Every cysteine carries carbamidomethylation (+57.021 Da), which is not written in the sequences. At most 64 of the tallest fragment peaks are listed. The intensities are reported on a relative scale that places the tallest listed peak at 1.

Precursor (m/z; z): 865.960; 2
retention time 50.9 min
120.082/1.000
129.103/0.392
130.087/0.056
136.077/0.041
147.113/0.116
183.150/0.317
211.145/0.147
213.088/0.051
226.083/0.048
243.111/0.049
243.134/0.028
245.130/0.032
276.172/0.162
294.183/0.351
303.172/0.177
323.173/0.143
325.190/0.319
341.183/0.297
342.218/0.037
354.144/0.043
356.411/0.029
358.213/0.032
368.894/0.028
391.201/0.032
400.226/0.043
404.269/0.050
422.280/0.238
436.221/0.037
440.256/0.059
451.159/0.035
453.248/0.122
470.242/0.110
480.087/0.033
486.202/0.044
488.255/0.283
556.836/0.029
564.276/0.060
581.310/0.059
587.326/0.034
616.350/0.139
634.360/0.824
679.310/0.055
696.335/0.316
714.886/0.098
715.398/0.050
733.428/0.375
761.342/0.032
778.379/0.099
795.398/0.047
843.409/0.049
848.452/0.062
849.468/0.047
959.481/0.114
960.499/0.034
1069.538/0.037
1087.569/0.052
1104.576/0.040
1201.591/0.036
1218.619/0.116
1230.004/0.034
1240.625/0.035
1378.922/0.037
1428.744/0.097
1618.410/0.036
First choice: [Acetyl]-LFPLNQQDVPDKFK
Reliability: high
Other contenders: none found
Modified residues: acetylation on the N-terminus
Formula: C81H123N19O23
Calculated monoisotopic mass: 1729.9039 Da
Explained intensity: 82%
Bond coverage: 10 of 13
From protein: Translation initiation factor eIF2B subunit alpha (EIF2B1, Q14232)
Precursor neutral mass: 1729.905 Da
Stretches of unproven order: L1-F2, P10-D11
Fragment ions:
120.082/1.000 "imm(F)"
129.103/0.392 "y1-H2O"
130.087/0.056 "y1-NH3"
136.077/0.041 "none"
147.113/0.116 "y1"
183.150/0.317 "internal PL-CO"
211.145/0.147 "internal PL"
213.088/0.051 "internal PD"
226.083/0.048 "none"
243.111/0.049 "internal NQ"
243.134/0.028 "none"
245.130/0.032 "internal FP"
276.172/0.162 "y2-H2O"
294.183/0.351 "y2"
303.172/0.177 "b2"
323.173/0.143 "none"
325.190/0.319 "internal PLN"
341.183/0.297 "internal PDK"
342.218/0.037 "none"
354.144/0.043 "none"
356.411/0.029 "none"
358.213/0.032 "internal FPL"
368.894/0.028 "none"
391.201/0.032 "internal DKF"
400.226/0.043 "b3"
404.269/0.050 "y3-H2O"
422.280/0.238 "y3"
436.221/0.037 "none"
440.256/0.059 "internal VPDK"
451.159/0.035 "none"
453.248/0.122 "internal PLNQ"
470.242/0.110 "none"
480.087/0.033 "none"
486.202/0.044 "none"
488.255/0.283 "internal PDKF"
556.836/0.029 "none"
564.276/0.060 "none"
581.310/0.059 "internal PLNQQ"
587.326/0.034 "none"
616.350/0.139 "y5-H2O"
634.360/0.824 "y5"
679.310/0.055 "none"
696.335/0.316 "internal PLNQQD"
714.886/0.098 "y12++"
715.398/0.050 "none"
733.428/0.375 "y6"
761.342/0.032 "none"
778.379/0.099 "none"
795.398/0.047 "none"
843.409/0.049 "none"
848.452/0.062 "y7"
849.468/0.047 "none"
959.481/0.114 "y8-NH3"
960.499/0.034 "none"
1069.538/0.037 "none"
1087.569/0.052 "none"
1104.576/0.040 "y9"
1201.591/0.036 "y10-NH3"
1218.619/0.116 "y10"
1230.004/0.034 "none"
1240.625/0.035 "none"
1378.922/0.037 "none"
1428.744/0.097 "y12"
1618.410/0.036 "none"

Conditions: Source species: Homo sapiens. Cleavage enzyme: trypsin. Dissociation method: HCD.